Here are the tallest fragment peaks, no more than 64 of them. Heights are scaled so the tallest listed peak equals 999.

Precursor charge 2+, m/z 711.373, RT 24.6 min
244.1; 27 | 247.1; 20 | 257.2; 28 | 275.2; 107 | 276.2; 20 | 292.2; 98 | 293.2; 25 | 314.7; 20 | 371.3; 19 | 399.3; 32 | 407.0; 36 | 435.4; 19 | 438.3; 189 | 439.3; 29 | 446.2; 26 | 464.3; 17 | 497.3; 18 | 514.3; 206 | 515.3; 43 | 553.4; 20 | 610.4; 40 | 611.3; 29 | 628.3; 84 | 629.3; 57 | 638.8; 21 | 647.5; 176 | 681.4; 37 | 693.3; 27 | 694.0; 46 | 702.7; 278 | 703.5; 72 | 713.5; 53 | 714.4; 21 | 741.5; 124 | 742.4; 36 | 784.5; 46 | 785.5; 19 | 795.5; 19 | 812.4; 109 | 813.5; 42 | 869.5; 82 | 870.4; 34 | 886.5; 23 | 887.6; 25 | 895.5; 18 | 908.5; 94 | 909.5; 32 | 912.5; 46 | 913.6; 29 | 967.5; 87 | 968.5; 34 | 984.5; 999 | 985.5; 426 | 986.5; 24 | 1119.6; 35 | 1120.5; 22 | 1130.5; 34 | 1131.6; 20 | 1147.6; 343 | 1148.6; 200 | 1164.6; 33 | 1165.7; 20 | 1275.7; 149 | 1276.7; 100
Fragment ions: {"y2": 275.2, "y3": 438.3, "y4": 553.4, "y6": 681.4, "y8": 908.5, "b3": 399.3, "b4": 514.3, "b5": 628.3, "b6": 741.5, "b7": 812.4, "b8": 869.5, "b9": 984.5, "b10": 1147.6, "b11": 1275.7, "y2-18": 257.2, "b4-17": 497.3, "b7-17": 795.5, "b9-17": 967.5, "b10-17": 1130.5, "a3": 371.3, "a6": 713.5, "a7": 784.5, "a10": 1119.6, "prec-18^2": 702.7, "y3+i": 439.3, "b4+i": 515.3, "b6+i": 742.4, "b7+i": 813.5, "b8+i": 870.4, "y8+i": 909.5, "b9-17+i": 968.5, "b9+i": 985.5, "b10-17+i": 1131.6, "b10+i": 1148.6, "b11+i": 1276.7}
Best hit: RIEDNLAGDYKK
Confidence: firm
Mods: none
Molecular formula: C61H100N18O21
Share of listed intensity explained: 80%

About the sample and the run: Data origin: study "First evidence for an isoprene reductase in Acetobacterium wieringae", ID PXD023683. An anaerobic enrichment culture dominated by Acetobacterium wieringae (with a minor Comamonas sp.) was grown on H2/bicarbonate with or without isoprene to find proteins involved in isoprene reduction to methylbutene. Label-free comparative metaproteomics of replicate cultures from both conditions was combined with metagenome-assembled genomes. Recorded for this sample: organism: enrichment culture (Acetobacterium wieringae and Comamonas sp.); material: cells; medium: H2/bicarbonate minimal medium; treatment: no isoprene; time: 10 days. Digestion: trypsin. Setup: Orbitrap Fusion Lumos, HCD. Low-resolution MS/MS; allow 0.5 m/z on fragment masses.